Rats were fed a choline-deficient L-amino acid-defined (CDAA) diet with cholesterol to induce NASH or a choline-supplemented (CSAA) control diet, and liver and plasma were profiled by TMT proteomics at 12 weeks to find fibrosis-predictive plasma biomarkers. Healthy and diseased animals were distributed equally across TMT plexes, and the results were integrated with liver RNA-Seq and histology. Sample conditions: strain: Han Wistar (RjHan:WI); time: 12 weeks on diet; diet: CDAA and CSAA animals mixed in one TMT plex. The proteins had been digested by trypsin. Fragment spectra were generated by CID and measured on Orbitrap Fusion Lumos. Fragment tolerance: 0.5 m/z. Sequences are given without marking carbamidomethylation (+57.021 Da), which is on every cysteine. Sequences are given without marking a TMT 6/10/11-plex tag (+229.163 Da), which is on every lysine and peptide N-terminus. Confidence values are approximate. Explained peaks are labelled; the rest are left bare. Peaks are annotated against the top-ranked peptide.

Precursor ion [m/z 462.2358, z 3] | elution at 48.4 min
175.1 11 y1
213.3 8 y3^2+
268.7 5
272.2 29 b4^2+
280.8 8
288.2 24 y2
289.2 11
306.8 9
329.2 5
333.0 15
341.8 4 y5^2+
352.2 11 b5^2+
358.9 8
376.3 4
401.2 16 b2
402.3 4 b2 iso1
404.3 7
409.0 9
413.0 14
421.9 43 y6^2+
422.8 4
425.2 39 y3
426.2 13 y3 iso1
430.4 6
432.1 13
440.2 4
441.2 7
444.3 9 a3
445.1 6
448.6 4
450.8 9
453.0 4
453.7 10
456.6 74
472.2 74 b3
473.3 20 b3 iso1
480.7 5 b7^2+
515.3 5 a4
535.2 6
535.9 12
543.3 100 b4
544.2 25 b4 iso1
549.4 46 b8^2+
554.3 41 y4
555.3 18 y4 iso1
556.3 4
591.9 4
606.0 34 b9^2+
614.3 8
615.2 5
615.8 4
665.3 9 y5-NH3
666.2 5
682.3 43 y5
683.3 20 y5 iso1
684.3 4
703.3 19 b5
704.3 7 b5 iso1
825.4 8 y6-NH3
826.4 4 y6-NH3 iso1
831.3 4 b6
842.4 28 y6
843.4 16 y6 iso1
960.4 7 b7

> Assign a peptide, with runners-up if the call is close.
GNAACQEHLR
Chance of being right: 0.99

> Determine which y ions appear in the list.
y1, y2, y3, y4, y5 and y6.

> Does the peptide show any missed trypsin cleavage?
Count: 0.